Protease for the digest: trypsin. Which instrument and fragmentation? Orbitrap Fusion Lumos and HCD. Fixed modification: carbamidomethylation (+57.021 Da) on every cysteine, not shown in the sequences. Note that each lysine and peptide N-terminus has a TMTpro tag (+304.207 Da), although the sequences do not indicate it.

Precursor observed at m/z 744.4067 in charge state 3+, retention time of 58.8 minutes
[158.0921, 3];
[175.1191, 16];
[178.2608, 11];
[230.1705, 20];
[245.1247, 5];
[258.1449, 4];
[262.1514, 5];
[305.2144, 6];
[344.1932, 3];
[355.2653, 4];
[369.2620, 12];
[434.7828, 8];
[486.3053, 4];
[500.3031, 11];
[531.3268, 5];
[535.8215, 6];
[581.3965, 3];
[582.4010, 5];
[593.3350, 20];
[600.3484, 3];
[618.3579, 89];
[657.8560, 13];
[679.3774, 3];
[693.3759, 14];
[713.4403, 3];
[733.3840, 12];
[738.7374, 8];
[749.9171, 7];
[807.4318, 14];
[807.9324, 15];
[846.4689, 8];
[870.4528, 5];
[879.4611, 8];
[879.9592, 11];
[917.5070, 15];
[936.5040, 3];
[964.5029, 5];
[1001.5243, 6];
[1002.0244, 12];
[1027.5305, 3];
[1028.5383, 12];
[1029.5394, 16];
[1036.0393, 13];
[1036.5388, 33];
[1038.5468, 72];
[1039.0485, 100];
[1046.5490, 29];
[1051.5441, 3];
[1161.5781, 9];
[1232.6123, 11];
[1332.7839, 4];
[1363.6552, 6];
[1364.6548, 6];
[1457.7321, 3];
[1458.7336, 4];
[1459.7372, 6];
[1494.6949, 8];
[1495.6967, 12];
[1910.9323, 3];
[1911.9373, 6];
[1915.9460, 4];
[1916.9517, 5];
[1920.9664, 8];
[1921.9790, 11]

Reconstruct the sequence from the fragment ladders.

The precursor sits at m/z 744.4067 with charge 3+, so the neutral mass is 2230.198 Da.

y-ion series, C-terminus onward, starting at 19.018 (water plus a proton):
y1 175.1191: +156.1013 = R
y2 262.1514: +87.0323 = S
y 531.3268: +269.1754 = a gap consistent with L/I + R
y 618.3579: +87.0311 = S
y 733.3840: +115.0261 = D
y 846.4689: +113.0849 = L/I
y 917.5070: +71.0381 = A
y 1046.5490: +129.0420 = E
y 1161.5781: +115.0291 = D
y 1232.6123: +71.0342 = A
y 1363.6552: +131.0429 = M
y 1494.6949: +131.0397 = M
From the end of the y ladder to the whole peptide (MH+): 736.51 = K(+304.21) with the terminal +304.21

That gives KMMADEALDS<269.1754>SR; these steps do not settle the rest. Any L could be I.

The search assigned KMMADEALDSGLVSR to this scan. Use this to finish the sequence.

269.1754 = GLV (calculated 269.174)
Whole peptide: calculated 2230.195 Da, measured 2230.198.

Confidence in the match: almost certain
Ions assigned: 158.0921 is y(1)-NH3 | 175.1191 is y(1) | 245.1247 is y(2)-NH3 | 258.1449 is SGL internal | 262.1514 is y(2) | 305.2144 is tag ion | 344.1932 is y(3)-NH3 | 369.2620 is b(1)++ | 434.7828 is b(2)++ | 500.3031 is b(3)++ | 531.3268 is y(5) | 535.8215 is b(4)++ | 593.3350 is b(5)++ | 600.3484 is y(6)-H2O | 618.3579 is y(6) | 657.8560 is b(6)++ | 693.3759 is b(7)++ | 733.3840 is y(7) | 738.7374 is prec-NH3+++ | 749.9171 is b(8)++ | 807.4318 is b(9)++ | 807.9324 is b(9)++ iso1 | 846.4689 is y(8) | 870.4528 is b(11)-H2O++ | 879.4611 is b(11)++ | 879.9592 is b(11)++ iso1 | 917.5070 is y(9) | 1028.5383 is y(10)-H2O | 1046.5490 is y(10) | 1161.5781 is y(11) | 1232.6123 is y(12) | 1363.6552 is y(13) | 1364.6548 is y(13) iso1 | 1494.6949 is y(14) | 1495.6967 is y(14) iso1